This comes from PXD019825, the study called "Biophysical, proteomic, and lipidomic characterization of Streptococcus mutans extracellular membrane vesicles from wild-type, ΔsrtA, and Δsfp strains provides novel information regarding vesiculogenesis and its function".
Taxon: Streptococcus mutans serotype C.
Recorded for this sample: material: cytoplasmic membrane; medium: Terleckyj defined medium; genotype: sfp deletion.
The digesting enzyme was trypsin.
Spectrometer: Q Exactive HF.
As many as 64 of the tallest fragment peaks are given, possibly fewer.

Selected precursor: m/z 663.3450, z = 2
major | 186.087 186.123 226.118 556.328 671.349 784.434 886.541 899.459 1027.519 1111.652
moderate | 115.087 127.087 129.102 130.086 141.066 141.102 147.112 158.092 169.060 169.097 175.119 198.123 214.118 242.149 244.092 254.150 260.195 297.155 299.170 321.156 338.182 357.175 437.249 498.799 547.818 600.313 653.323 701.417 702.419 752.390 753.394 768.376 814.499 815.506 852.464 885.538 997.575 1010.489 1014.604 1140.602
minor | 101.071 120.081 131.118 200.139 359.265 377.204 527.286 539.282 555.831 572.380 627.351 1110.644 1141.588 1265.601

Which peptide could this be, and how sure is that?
{"ANLQDIAYVYR": 0.99}

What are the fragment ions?
imm Q 101.071
a2 158.092
b2-NH3 169.060
y1 175.119
b2 186.087
b3 299.170
y2-NH3 321.156
y2 338.182
int LQD 357.175
y3 437.249
y4 600.313
y5 671.349
y6 784.434
y7 899.459
y8-NH3 1010.489
y8 1027.519
y9 1140.602
Likely interfering peptide: NVPQALENVVIK, 2+, precursor 662.39. Ions: y1 147.112, b2 214.118, y2 260.195, y3 359.265, y6 701.417, b7 752.390, y7 814.499, y8 885.538, y10 1110.644